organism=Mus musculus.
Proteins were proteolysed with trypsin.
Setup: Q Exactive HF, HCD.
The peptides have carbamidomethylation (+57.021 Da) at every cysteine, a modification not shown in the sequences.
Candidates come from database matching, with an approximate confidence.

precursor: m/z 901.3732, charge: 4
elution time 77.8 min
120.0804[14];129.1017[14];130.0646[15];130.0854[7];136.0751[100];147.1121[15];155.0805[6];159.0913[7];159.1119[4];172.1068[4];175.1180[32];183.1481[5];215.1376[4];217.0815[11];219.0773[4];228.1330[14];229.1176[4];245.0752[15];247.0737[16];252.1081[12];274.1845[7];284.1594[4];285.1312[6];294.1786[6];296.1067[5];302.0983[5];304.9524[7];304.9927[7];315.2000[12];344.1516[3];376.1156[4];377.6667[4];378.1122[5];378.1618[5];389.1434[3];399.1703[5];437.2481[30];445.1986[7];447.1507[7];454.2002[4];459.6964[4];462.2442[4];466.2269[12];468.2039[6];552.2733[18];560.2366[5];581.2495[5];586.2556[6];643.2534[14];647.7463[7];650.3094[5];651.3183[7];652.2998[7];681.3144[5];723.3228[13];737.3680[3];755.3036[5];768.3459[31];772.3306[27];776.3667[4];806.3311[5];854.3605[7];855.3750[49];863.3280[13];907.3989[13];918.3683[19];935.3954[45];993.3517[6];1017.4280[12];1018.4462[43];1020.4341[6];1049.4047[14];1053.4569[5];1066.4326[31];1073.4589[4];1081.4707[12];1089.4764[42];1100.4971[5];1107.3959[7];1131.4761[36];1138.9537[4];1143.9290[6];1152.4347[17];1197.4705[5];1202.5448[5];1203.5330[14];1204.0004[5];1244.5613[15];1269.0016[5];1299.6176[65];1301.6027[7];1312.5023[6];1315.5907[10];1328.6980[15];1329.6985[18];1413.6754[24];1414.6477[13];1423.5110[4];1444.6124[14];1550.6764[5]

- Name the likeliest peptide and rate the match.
  QADRDWYMMDEGYDEFHNPLAYSSEDYVR 99%

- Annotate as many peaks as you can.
  immonium F: 120.0804
immonium Y: 136.0751
immonium W: 159.0913
a2: 172.1068
y1: 175.1180
int(SE): 217.0815
int(MD-CO): 219.0773
int(DE): 245.0752
int(MD): 247.0737
int(HN): 252.1081
y2: 274.1845
int(FH): 285.1312
int(DEG): 302.0983
int(MDE): 376.1156
b6-H2O^2: 377.6667
int(MMD): 378.1122
b6-NH3^2: 378.1618
y3: 437.2481
b4-NH3: 454.2002
int(HNPL): 462.2442
b7^2: 468.2039
y4: 552.2733
b5: 586.2556
b10-H2O^2: 647.7463
y11^2: 650.3094
y5: 681.3144
b6-NH3: 755.3036
y6: 768.3459
b6: 772.3306
y7: 855.3750
a7: 907.3989
b7-NH3: 918.3683
b7: 935.3954
y8: 1018.4462
b8-NH3: 1049.4047
b8: 1066.4326
y18^2: 1081.4707
y9: 1089.4764
b18-NH3^2: 1143.9290
b18^2: 1152.4347
b9: 1197.4705
y10: 1202.5448
y11: 1299.6176
b10: 1312.5023
y12: 1413.6754
b11-H2O: 1423.5110